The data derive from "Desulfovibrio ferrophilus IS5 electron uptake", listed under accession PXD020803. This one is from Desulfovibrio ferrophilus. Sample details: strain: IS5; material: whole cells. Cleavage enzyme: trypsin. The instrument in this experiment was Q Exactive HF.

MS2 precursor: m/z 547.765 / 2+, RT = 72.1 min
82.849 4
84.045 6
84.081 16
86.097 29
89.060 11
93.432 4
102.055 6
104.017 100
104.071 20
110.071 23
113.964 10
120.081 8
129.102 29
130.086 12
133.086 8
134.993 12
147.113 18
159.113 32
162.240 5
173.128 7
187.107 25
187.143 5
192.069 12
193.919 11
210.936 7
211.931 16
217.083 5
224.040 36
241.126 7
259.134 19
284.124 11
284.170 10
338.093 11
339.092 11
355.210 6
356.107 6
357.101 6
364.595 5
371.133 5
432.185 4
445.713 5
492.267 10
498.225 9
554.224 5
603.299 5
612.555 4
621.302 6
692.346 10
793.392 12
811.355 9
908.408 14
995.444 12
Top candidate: VSDTAEHAHK (prob. 99%)
Mods: none
Monoisotopic mass: 1093.5152 Da
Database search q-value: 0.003
From protein: Pyruvate:ferredoxin oxidoreductase (DFE_3289, A0A2Z6B3I9)
Organism: Desulfovibrio ferrophilus
Cleavage: one end was not made by the enzyme
Order taken from the database: none
Marked peaks: 84.045 imm(E-H2O), 84.081 imm(K-NH3), 102.055 imm(E), 110.071 imm(H), 129.102 y1-H2O, 130.086 y1-NH3, 147.113 y1, 159.113 a2, 187.107 b2, 284.124 b3-H2O, 284.170 y2, 355.210 y3, 445.713 y8-H2O++, 492.267 y4, 498.225 y9++, 603.299 y5-H2O, 621.302 y5, 692.346 y6, 793.392 y7, 811.355 b8, 908.408 y8, 995.444 y9